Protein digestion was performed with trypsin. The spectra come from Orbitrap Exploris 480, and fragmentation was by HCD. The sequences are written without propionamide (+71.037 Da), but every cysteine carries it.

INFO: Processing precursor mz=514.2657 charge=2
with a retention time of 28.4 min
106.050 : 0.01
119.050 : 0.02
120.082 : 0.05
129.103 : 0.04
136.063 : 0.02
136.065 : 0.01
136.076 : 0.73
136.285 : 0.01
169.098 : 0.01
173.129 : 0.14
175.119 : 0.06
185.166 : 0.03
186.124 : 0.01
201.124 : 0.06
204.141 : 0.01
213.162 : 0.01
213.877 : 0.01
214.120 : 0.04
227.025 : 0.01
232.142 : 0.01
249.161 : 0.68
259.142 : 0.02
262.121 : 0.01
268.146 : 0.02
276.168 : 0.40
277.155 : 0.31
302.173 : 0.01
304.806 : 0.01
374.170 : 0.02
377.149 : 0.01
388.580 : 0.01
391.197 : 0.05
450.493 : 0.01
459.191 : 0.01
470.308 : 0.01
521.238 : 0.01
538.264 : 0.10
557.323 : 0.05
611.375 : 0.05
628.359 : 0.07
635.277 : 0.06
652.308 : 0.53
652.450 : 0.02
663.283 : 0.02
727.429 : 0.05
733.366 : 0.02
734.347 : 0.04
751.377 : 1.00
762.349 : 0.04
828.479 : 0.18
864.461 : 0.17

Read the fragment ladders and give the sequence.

Precursor m/z = 514.2657, charge = 2+, neutral mass = 1026.517 Da.

The y ions, taken from the C-terminus, build up from water plus a proton (19.018):
y1 175.119: +156.101 = R
y2 276.168: +101.049 = T
y3 391.197: +115.029 = D
y4 538.264: +147.067 = F
y5 652.308: +114.044 = N
y6 751.377: +99.069 = V
y7 864.461: +113.084 = L/I
Last y ion to whole peptide (MH+): 163.06 = Y

The peptide in the match is YLVNFDTR, at 1026.513 Da by calculation. Telling L from I takes more than these masses.

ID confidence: secure
Assignments:
imm. F 120.082
imm. Y 136.076
y(1) 175.119
int LV-CO 185.166
int VN-CO 186.124
int LV 213.162
int VN 214.120
a(2) 249.161
int NF 262.121
y(2) 276.168
b(2) 277.155
y(3)-NH3 374.170
int NFD 377.149
y(3) 391.197
y(4)-NH3 521.238
y(4) 538.264
y(5)-NH3 635.277
y(5) 652.308
y(6)-H2O 733.366
b(6)-H2O 734.347
y(6) 751.377
y(7) 864.461